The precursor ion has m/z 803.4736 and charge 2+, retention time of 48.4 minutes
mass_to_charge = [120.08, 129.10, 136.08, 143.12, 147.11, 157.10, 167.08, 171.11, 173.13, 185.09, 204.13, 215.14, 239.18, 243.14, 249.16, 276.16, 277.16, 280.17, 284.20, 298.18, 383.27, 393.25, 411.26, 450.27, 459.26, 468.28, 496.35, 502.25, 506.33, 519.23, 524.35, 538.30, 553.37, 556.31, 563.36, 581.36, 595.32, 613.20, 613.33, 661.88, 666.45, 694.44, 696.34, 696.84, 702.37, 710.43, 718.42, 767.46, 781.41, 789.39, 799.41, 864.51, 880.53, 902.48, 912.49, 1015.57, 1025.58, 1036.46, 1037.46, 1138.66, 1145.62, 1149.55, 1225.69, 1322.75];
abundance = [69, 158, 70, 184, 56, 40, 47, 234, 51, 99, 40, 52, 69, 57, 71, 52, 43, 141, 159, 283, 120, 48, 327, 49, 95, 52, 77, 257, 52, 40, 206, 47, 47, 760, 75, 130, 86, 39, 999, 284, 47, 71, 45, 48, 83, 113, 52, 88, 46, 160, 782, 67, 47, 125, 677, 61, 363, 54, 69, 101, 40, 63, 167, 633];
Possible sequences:
1. GILPSLILWGPPGTGK: 99%
PTMs: none
Precursor error: +2.3 ppm
Explained intensity: 78%
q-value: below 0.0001
Protein: Replication-associated recombination protein A (Celly_2132, F0REX8)
Species: Cellulophaga lytica
Observed mass: 1604.933 Da
Order not fixed by the main ion series: G1-I2, P12-T14
Peak annotations: 147.11 -> y_1 +K | 204.13 -> y_2 +G | 459.26 -> y_5 +PGT | 556.31 -> y_6 +P | 613.33 -> y_7 +G | 799.41 -> y_8 +W | 912.49 -> y_9 +L | 1025.58 -> y_10 +I | 1138.66 -> y_11 +L | 1225.69 -> y_12 +S | 1322.75 -> y_13 +P | 661.88 -> y_13 2+ | 718.42 -> y_14 2+ +L | 171.11 -> b_2 +GI | 284.20 -> b_3 +L | 468.28 -> b_5 +PS | 581.36 -> b_6 +L | 694.44 -> b_7 +I | 129.10 -> y_1-H2O | 538.30 -> y_6-H2O | 595.32 -> y_7-H2O | 450.27 -> b_5-H2O | 563.36 -> b_6-H2O | 143.12 -> a_2 | 553.37 -> a_6 | 666.45 -> a_7 | 157.10 -> int(PS-CO) | 167.08 -> int(PS-H2O) | 185.09 -> int(PS) | 280.17 -> int(LPS-H2O) | 298.18 -> int(LPS) | 411.26 -> int(ILPS) | 524.35 -> int(PSLIL) | 710.43 -> int(PSLILW)

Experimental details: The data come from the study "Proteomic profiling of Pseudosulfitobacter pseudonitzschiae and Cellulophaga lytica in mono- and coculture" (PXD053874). Species in the dataset: Cellulophaga lytica and Pseudosulfitobacter pseudonitzschiae. The sample: material: cells from agar colonies; medium: RMAR agar (1.2% agar). enzyme=trypsin. Note that the data were acquired on Orbitrap Exploris 480 with HCD fragmentation.